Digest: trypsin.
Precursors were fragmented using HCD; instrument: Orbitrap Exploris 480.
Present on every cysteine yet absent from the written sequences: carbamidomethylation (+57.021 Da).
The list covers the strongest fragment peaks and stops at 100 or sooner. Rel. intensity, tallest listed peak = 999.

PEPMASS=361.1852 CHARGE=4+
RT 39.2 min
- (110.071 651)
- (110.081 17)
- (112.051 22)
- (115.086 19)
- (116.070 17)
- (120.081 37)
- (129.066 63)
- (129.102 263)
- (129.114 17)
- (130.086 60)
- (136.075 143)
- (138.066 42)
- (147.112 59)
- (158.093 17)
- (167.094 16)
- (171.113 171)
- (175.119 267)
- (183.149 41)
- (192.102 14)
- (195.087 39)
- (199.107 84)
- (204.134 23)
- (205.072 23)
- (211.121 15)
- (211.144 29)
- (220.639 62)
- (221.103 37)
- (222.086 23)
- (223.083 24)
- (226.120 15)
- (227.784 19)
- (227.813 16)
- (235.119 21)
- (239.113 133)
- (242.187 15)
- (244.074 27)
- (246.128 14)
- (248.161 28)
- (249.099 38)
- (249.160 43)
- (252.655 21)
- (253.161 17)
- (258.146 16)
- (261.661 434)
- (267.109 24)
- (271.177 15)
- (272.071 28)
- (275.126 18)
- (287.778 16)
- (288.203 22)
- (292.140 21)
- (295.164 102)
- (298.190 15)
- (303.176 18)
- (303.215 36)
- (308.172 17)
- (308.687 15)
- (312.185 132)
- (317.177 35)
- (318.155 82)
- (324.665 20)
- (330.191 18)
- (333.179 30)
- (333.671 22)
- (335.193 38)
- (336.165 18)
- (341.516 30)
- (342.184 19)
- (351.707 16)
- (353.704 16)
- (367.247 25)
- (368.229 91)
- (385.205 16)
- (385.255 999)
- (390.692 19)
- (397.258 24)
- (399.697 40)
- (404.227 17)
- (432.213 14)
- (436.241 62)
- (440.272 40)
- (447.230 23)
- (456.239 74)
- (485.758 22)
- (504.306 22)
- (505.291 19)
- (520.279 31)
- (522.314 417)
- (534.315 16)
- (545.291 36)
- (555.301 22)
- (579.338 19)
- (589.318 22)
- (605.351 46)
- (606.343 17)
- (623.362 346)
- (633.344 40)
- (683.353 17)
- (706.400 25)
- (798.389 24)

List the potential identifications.
ECLKLDQDHKR (very high, 99%)

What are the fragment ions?
175.12: y1, 303.22: y2, 440.27: y3, 220.64: y3++, 555.30: y4, 683.35: y5, 342.18: y5++, 798.39: y6, 399.70: y6++, 456.24: y7++, 520.28: y8++, 158.09: y1-NH3, 333.18: y5-H2O++, 333.67: y5-NH3++, 390.69: y6-H2O++, 447.23: y7-H2O++, 272.07: b2-H2O, 110.07: H immonium, 129.11: R immonium
Likely interfering peptide: LYTTAHHLK [z=3] - 147.11: y1, 397.26: y3, 534.32: y4, 605.35: y5, 706.40: y6